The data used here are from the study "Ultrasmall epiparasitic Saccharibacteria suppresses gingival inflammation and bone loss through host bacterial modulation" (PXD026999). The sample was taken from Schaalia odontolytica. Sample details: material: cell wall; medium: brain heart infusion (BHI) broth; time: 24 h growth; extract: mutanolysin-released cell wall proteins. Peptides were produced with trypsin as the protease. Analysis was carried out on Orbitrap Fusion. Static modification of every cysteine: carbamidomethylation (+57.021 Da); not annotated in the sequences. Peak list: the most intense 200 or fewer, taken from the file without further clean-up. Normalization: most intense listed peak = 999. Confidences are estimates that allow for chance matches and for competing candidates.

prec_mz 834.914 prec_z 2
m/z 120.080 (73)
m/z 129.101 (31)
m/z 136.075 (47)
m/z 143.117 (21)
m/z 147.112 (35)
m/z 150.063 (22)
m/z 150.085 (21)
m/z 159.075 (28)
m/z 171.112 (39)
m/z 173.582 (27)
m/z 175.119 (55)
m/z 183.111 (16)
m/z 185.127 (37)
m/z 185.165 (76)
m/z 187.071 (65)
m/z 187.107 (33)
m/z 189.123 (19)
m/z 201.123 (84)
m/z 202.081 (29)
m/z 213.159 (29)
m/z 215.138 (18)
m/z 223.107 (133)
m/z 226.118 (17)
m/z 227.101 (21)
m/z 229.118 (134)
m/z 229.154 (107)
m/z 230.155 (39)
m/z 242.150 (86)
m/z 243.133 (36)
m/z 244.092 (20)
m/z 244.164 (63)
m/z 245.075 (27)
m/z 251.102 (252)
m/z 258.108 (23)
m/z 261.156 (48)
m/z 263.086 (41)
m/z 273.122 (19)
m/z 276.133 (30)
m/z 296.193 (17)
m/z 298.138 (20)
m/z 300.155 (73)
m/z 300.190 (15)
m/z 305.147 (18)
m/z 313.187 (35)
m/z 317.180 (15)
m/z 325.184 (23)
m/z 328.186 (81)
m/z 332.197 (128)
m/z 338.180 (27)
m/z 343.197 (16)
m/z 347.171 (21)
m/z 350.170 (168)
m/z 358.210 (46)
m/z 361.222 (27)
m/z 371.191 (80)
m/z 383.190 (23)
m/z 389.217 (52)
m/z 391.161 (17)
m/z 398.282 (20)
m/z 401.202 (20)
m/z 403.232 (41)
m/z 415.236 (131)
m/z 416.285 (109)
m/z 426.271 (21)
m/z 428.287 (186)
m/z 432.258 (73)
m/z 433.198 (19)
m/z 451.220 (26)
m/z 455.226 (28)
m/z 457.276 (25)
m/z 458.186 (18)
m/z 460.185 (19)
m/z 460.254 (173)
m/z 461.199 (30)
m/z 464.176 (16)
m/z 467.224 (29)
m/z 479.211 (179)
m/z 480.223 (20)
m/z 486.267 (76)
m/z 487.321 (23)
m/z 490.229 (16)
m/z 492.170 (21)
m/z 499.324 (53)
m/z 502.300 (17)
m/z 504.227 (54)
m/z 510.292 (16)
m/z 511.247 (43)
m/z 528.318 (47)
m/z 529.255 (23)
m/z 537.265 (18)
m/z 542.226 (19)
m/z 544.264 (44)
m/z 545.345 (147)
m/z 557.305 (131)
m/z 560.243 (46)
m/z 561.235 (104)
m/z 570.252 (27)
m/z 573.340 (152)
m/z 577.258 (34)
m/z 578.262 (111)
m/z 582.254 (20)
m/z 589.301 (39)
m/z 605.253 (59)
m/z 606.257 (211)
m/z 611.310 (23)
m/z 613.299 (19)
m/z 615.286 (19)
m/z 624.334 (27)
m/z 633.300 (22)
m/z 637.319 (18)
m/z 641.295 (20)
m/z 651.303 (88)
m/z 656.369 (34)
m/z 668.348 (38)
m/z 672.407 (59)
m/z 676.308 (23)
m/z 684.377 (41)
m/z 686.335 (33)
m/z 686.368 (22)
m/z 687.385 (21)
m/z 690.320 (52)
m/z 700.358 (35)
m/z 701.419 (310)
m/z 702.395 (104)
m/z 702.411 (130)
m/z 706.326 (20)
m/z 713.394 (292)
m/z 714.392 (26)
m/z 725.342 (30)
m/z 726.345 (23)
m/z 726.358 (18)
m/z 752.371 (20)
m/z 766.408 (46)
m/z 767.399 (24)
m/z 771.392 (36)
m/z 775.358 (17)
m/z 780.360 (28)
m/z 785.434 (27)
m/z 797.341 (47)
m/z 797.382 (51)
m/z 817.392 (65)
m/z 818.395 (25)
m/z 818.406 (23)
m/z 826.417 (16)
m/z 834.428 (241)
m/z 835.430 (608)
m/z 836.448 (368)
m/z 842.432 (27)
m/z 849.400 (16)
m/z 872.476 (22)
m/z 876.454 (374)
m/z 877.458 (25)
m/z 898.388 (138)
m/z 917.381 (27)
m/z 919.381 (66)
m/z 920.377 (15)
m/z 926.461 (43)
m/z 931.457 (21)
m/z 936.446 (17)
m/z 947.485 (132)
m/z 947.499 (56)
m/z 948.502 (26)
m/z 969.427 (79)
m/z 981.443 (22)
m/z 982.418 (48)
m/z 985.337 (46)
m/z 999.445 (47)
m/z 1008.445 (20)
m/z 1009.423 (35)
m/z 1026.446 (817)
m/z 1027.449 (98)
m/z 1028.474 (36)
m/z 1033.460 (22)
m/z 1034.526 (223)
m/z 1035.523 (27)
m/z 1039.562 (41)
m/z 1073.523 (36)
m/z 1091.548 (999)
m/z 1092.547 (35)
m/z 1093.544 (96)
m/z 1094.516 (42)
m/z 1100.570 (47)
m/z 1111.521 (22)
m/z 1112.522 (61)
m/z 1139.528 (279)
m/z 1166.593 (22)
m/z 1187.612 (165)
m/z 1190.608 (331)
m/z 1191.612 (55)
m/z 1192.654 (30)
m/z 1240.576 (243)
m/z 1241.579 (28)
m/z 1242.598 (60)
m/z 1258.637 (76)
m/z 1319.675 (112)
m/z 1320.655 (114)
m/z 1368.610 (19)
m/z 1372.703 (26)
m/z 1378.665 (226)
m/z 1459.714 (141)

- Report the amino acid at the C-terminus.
  Lysine, written K.

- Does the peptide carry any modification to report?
  None to report.

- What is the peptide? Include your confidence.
  SYVEVGSAYGVAAGNPK
Estimated probability: 0.99

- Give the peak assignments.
  y1-H2O 129.101
Imm-Y 136.075
y1 147.112
a2 223.107
internal VAA 242.150
y2 244.164
b2 251.102
internal VEV 328.186
b3 350.170
y3 358.210
y4 415.236
a4 451.220
b4-H2O 461.199
b4 479.211
y5 486.267
y12-H2O++ 537.265
y6 557.305
y7 656.369
y8 713.394
y8 isotope 714.392
b8-H2O 775.358
y9 876.454
y9 isotope 877.458
y10 947.499
y10 isotope 948.502
y11 1034.526
y11 isotope 1035.523
y12-H2O 1073.523
y12 1091.548
y12 isotope 1092.547
b11-H2O 1094.516
b11 1112.522
y13 1190.608
y13 isotope 1191.612
y14 1319.675

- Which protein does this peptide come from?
  ABC transporter substrate-binding protein (CYJ22_01045, A0A2I1I305), residues 153 to 169; number of other genes with the same peptide: 2.